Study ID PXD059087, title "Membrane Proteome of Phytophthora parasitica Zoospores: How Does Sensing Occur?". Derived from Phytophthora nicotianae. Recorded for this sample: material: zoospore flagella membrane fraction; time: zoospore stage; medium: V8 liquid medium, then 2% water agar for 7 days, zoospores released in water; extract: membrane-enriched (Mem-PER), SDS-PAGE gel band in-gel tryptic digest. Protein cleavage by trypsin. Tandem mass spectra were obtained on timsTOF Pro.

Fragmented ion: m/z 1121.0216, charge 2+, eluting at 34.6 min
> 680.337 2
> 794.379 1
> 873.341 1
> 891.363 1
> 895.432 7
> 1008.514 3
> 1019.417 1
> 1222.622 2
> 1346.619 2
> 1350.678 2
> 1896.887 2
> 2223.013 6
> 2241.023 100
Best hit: DGTAADC[Carbamidomethyl]SLGADVITNSFGVDR
ID confidence: 90%
Modified residues: carbamidomethylation on C7 | Error: +12.1 ppm
Peaks accounted for:
680.337: y6
794.379: y7
873.341: b9-H2O
891.363: b9
895.432: y8
1008.514: y9
1019.417: b11
1222.622: y11
1346.619: b14
1350.678: y13
1896.887: y18
2241.023: precursor